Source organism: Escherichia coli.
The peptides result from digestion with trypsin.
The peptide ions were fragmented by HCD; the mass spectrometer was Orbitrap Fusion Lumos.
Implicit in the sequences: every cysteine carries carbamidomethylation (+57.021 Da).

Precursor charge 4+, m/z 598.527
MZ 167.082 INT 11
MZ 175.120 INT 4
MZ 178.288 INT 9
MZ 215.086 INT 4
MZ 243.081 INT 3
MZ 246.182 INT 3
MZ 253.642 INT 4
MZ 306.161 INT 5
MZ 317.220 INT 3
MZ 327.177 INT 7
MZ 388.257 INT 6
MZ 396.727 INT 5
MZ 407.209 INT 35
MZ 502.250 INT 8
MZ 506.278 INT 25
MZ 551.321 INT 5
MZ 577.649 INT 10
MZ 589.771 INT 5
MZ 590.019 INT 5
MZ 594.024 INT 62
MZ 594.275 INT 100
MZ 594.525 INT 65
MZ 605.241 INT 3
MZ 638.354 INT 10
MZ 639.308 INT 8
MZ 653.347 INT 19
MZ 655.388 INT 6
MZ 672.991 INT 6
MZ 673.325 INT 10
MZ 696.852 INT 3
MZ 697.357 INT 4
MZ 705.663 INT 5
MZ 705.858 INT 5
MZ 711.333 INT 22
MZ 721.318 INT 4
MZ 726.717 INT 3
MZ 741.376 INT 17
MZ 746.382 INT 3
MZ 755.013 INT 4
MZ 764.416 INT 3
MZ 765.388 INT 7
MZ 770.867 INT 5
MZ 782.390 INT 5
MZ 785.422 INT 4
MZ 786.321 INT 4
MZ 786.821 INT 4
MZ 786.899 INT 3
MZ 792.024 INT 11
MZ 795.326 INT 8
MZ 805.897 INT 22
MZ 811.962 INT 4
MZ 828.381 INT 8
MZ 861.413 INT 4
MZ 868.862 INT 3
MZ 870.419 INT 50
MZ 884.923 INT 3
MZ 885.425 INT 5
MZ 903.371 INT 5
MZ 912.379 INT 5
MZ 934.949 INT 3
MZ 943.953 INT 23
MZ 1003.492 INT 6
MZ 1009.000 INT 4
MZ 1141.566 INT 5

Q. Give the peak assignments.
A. y2 +VK 246.18, y3 +A 317.22, y4 +A 388.26, y5 +Y 551.32, y6 +S 638.35, y7 +F 785.42, y13++ 770.87, y14++ +D 828.38, y15++ +I 884.92, y16+++ +F 639.31, y17+++ +T 672.99, y18+++ +D 711.33, y19+++ +M 755.01, b2-NH3 243.08, b5-H2O 605.24, b13-NH3++ 795.33, b14-NH3++ 868.86, b15-NH3++ 912.38, parent-H2O++++ 594.02, parent-NH3++++ 594.28, parent-NH3++++ 13C 594.53, y17+++ 13C 673.33, y15++ 13C 885.43

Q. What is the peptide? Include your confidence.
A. QMDTFIDHDRDMTFSYAAVK - 0.99

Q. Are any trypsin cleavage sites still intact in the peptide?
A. Yes, 1; the enzyme did not cut after R10.

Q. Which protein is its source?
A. Ribonucleoside-diphosphate reductase 1 subunit alpha (nrdA, P00452), residues 130 to 149.

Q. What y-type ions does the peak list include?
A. y2, y3, y4, y5, y6, y7, y13, y14, y15, y16, y17, y18 and y19.